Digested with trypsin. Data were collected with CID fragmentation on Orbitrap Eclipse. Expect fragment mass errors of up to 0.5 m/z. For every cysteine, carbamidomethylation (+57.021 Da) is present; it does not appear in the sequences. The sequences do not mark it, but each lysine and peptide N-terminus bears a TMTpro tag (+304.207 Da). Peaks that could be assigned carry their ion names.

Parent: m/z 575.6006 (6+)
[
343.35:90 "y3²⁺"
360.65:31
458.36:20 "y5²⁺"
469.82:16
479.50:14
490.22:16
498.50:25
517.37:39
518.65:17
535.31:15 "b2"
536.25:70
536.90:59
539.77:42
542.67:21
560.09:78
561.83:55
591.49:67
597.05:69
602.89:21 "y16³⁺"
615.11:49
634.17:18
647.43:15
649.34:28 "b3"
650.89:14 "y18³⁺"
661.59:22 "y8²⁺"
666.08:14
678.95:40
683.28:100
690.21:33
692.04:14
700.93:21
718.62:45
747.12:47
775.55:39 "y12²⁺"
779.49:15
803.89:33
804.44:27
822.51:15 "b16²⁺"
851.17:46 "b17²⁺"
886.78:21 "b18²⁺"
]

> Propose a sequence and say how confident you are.
TENAGDQHGGGGGGGSGAAGGGGGENYDDPHK
Match probability: 99%

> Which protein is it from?
Heterogeneous nuclear ribonucleoprotein L (Hnrnpl, Q8R081), residues 63 to 94.

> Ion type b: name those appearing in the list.
b2, b3, b16, b17 and b18.